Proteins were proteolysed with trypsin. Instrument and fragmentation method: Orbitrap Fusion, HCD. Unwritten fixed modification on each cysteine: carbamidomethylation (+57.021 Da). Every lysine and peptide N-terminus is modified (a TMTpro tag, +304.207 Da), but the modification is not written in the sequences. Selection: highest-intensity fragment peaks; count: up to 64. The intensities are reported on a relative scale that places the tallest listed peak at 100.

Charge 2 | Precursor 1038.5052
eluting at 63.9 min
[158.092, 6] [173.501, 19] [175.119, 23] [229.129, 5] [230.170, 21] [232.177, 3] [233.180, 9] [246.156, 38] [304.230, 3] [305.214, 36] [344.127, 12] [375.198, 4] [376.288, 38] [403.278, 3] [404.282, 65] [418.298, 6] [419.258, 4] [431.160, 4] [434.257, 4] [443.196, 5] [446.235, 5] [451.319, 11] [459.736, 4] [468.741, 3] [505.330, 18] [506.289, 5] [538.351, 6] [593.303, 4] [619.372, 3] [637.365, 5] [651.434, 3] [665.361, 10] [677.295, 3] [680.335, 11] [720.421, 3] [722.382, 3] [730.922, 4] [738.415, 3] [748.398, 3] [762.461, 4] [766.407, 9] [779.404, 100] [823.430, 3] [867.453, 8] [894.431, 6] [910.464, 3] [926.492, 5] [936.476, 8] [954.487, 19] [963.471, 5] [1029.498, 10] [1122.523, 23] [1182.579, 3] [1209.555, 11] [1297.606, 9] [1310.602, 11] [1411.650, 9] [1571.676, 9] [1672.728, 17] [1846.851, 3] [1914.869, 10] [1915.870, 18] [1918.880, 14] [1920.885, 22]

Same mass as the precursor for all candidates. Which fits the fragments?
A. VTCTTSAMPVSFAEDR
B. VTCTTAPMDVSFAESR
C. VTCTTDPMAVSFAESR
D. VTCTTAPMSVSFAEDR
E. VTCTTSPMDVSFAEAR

E fits best.

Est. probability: 0.99
Fragment assignments:
158.092 → y1-17
175.119 → y1
229.129 → y2-17
246.156 → y2
305.214 → cleaved tag
344.127 → int. PMD
375.198 → y3
376.288 → a1
404.282 → b1
431.160 → int. SPMD
443.196 → int. PMDV
446.235 → y4
505.330 → b2
593.303 → y5
637.365 → a3
665.361 → b3
677.295 → int. PMDVSF
680.335 → y6
738.415 → a4
748.398 → b4-18
766.407 → b4
779.404 → y7
867.453 → b5
894.431 → y8
926.492 → a6
936.476 → b6-18
954.487 → b6
1029.498 → precursor-18^2+
1122.523 → y10
1182.579 → b8
1209.555 → y11
1297.606 → b9
1310.602 → y12
1411.650 → y13
1571.676 → y14
1672.728 → y15